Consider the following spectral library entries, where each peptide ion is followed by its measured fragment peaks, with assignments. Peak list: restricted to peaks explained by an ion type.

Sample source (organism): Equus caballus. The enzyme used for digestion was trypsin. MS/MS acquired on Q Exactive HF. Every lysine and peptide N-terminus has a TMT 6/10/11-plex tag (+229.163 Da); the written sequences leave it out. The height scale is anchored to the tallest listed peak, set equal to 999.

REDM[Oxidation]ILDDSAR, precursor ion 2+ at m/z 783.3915
[112.087, 41] Imm-R-NH3;[157.109, 20] y(1)-H2O;[158.092, 61] y(1)-NH3
[175.119, 338] y(1);[229.129, 49] y(2)-NH3;[230.170, 71] whole tag
[316.161, 33] y(3)-NH3;[333.188, 575] y(3);[386.271, 92] b(1)
[448.215, 414] y(4);[487.319, 39] a(2);[515.314, 21] b(2)
[546.216, 26] y(5)-NH3;[563.242, 36] y(5);[602.344, 81] a(3)
[613.314, 58] b(3)-NH3;[617.306, 21] b(8)²⁺;[630.341, 268] b(3)
[676.324, 18] y(6);[751.394, 999] p-CH4SO²⁺;[774.386, 19] p-H2O²⁺
[774.886, 72] p-NH3²⁺;[789.410, 45] y(7);[872.446, 147] b(5)-H2O
[939.545, 25] b(6)-CH4SO;[987.474, 30] y(9)-CH4SO;[1054.573, 151] b(7)-CH4SO
[1116.519, 32] y(10)-CH4SO;[1118.573, 41] b(7);[1169.600, 142] b(8)-CH4SO
[1233.596, 25] b(8)
Posterior probability: 99%

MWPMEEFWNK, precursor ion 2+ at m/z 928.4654
[120.081, 59] Imm-F;[159.092, 83] Imm-W;[201.105, 37] internal-PM-CO
[229.100, 36] internal-PM;[230.170, 999] whole tag;[333.215, 286] a(1)
[358.143, 60] internal-PME;[361.210, 732] b(1);[376.275, 226] y(1)
[473.292, 23] y(2)-NH3;[487.185, 69] internal-PMEE;[490.318, 212] y(2)
[519.295, 195] a(2);[547.290, 350] b(2);[634.254, 38] internal-PMEEF
[644.342, 21] b(3);[676.397, 151] y(3);[747.389, 16] a(4)
[775.383, 37] b(4);[820.333, 18] internal-PMEEFW;[823.466, 104] y(4)
[876.427, 16] a(5);[904.426, 56] b(5);[952.508, 62] y(5)
[1005.471, 20] a(6);[1033.468, 83] b(6);[1063.536, 15] y(6)-H2O
[1081.551, 55] y(6);[1152.532, 31] a(7);[1180.537, 50] b(7)
[1212.591, 40] y(7);[1292.621, 23] y(8)-NH3;[1309.645, 252] y(8)
[1338.620, 16] a(8);[1339.619, 17] a(8) isotope;[1366.614, 22] b(8)
[1480.656, 16] b(9);[1481.651, 18] b(9) isotope;[1495.724, 59] y(9)
Posterior probability: 99%

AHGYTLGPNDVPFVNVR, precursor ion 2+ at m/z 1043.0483
[110.072, 215] Imm-H;[175.119, 302] y(1);[195.088, 100] internal-HG
[214.118, 68] internal-VN;[217.133, 79] internal-PF-CO;[230.170, 677] whole tag
[245.128, 155] internal-PF;[257.160, 46] y(2)-NH3;[273.212, 304] a(1)
[274.187, 70] y(2);[301.207, 630] b(1);[327.129, 64] internal-PND
[344.197, 105] internal-VPF;[358.151, 59] internal-HGY;[371.204, 127] y(3)-NH3
[384.151, 89] internal-GPND;[388.230, 91] y(3);[410.271, 249] a(2)
[438.266, 449] b(2);[458.239, 97] internal-PFVN;[487.298, 64] y(4)
[495.287, 340] b(3);[557.308, 94] internal-PFVNV;[628.317, 163] b(10)²⁺
[630.355, 209] a(4);[658.350, 301] b(4);[677.850, 54] b(11)²⁺
[731.419, 472] y(6);[741.388, 122] b(5)-H2O;[759.398, 267] b(5)
[813.461, 42] y(7)-NH3;[830.488, 999] y(7);[844.487, 96] a(6)
[854.472, 68] b(6)-H2O;[872.482, 237] b(6);[892.956, 48] y(16)²⁺
[929.502, 178] b(7);[945.514, 61] y(8);[1034.049, 50] p-H2O²⁺
[1034.552, 88] p-NH3²⁺;[1156.611, 189] y(10);[1213.632, 395] y(11)
[1255.627, 384] b(10);[1326.715, 203] y(12);[1354.695, 114] b(11)
[1427.764, 201] y(13);[1590.828, 98] y(14);[1647.849, 289] y(15)
[1784.908, 126] y(16)
Posterior probability: 99%